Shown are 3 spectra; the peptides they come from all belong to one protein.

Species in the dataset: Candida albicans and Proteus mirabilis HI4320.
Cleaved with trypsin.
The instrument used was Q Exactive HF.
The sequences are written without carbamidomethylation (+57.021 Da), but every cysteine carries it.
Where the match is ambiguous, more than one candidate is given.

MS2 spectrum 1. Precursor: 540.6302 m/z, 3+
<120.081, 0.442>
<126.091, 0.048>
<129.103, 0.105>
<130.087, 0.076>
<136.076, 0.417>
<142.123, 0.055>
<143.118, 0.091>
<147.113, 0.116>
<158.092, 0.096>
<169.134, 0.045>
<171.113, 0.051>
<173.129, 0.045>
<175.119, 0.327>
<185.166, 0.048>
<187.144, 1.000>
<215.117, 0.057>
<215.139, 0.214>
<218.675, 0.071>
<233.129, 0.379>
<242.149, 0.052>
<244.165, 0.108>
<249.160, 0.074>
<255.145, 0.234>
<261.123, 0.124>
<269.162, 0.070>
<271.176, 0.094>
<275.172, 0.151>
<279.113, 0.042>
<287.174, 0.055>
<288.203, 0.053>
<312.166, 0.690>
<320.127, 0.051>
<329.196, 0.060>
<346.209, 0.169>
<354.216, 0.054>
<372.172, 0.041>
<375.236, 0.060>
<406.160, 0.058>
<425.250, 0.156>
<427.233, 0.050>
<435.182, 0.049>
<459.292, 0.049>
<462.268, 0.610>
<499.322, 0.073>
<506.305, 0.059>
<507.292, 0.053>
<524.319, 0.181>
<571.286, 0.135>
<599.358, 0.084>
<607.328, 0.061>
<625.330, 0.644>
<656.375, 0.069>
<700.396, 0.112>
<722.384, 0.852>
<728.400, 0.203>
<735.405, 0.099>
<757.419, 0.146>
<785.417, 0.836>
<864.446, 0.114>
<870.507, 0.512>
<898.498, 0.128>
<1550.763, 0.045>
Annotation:
175.119  y1
288.203  y2
375.236  y3
462.268  y4
625.330  y5
722.384  y6
215.139  b2
599.358  b5
728.400  b6
785.417  b7
898.498  b8
158.092  y1-NH3
271.176  y2-NH3
187.144  a2
700.396  a6
757.419  a7
870.507  a8
143.118  internal GI-CO
171.113  internal GI
233.129  internal PY-CO
261.123  internal PY
136.076  immonium Y
Sequences that fit:
* TLLRDEGIPYSSIR (prob. 99%)

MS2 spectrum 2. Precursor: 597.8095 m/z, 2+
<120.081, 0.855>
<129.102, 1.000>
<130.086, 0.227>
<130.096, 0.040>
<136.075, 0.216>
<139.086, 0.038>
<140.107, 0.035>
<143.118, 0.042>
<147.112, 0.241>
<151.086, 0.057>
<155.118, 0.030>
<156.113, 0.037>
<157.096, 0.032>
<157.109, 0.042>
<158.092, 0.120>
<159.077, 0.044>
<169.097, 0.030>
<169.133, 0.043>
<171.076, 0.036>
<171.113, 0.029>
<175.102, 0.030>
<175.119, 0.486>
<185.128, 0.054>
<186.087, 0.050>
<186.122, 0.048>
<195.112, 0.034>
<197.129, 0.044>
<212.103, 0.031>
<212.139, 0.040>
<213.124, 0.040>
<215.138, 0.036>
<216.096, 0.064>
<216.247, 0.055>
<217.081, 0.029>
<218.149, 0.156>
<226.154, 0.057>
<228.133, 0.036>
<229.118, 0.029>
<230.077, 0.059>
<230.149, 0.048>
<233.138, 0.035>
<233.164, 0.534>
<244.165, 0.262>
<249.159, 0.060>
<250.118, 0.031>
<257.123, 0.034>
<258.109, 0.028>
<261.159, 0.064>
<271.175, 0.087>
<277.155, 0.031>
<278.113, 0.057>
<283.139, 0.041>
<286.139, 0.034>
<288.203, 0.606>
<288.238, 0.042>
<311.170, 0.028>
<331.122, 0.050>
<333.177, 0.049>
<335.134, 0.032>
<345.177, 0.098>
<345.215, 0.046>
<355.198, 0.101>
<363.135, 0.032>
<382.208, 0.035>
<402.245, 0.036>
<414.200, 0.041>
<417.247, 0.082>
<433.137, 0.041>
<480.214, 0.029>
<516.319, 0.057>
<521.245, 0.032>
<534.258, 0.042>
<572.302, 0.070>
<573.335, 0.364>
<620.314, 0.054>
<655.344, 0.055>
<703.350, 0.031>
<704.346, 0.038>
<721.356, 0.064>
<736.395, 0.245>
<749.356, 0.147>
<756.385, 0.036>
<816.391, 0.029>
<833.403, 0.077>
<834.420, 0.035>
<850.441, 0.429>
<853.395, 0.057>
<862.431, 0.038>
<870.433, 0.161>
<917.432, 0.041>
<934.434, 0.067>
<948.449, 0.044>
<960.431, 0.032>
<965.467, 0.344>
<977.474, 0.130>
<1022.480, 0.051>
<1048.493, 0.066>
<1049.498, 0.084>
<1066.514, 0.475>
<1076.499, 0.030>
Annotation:
175.119  y1
288.203  y2
417.247  y3
516.319  y4
573.335  y5
736.395  y6
850.441  y7
965.467  y8
1066.514  y9
230.149  b2
345.177  b3
157.109  y1-H2O
158.092  y1-NH3
271.175  y2-NH3
948.449  y8-NH3
1049.498  y9-NH3
212.139  b2-H2O
213.124  b2-NH3
286.139  internal GVE
331.122  internal TDN
335.134  internal NYG
136.075  immonium Y
Sequences that fit:
* KTDNYGVEIR (prob. 99%)

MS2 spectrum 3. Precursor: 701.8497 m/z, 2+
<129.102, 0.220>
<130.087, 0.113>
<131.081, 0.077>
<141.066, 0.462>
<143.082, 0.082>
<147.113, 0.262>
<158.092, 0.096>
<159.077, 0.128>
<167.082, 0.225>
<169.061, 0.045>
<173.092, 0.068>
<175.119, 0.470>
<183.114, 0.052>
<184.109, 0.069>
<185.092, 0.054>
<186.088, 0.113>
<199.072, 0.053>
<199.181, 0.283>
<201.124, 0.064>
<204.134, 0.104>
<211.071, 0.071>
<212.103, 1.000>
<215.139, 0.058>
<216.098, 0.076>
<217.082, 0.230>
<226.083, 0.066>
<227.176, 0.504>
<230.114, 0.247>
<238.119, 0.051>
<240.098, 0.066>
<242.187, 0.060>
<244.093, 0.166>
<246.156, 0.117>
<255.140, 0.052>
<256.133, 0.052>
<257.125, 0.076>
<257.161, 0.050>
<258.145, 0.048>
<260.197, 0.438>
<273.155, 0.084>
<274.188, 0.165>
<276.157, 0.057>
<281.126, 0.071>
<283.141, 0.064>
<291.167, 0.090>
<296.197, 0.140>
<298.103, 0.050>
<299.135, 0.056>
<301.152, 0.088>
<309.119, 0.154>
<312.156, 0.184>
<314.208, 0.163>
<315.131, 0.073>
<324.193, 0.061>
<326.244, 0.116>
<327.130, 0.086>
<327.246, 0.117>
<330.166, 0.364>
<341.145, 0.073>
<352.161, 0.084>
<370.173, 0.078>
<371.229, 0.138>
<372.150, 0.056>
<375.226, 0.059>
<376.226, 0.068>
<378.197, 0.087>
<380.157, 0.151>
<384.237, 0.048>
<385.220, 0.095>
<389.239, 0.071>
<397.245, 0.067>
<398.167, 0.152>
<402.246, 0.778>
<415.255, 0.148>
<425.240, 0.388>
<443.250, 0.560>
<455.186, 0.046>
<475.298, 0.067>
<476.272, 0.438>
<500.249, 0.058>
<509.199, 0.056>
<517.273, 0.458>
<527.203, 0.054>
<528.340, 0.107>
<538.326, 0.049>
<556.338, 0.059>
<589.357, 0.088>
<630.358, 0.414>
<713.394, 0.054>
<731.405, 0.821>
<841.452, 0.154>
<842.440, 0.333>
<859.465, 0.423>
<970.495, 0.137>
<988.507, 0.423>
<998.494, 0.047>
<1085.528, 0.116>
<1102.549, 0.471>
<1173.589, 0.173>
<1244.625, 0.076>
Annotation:
175.119  y1
274.188  y2
402.246  y3
517.273  y4
630.358  y5
731.405  y6
859.465  y7
988.507  y8
1102.549  y9
1173.589  y10
1244.625  y11
159.077  b2
230.114  b3
301.152  b4
158.092  y1-NH3
257.161  y2-NH3
384.237  y3-H2O
385.220  y3-NH3
500.249  y4-NH3
713.394  y6-H2O
841.452  y7-H2O
842.440  y7-NH3
970.495  y8-H2O
1085.528  y9-NH3
141.066  b2-H2O
212.103  b3-H2O
283.141  b4-H2O
398.167  b5-NH3
131.081  a2
273.155  a4
143.082  internal AA
173.092  internal TA
186.088  internal AN
215.139  internal TL
216.098  internal NE-CO
226.083  internal NE-H2O
244.093  internal NE
257.125  internal AAN
312.156  internal TLD-H2O
315.131  internal ANE
330.166  internal TLD
372.150  internal NEQ
Sequences that fit:
* GTAANEQTLDQVR (prob. 99%)

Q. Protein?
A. Protein translocase subunit SecD (secD, B4EU15, Proteus mirabilis).

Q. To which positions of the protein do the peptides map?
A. GTAANEQTLDQVR (42-54), TLLRDEGIPYSSIR (156-169), KTDNYGVEIR (170-179).

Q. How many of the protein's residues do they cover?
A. Of the 615 residues in the protein, the peptides cover 37, or 6%.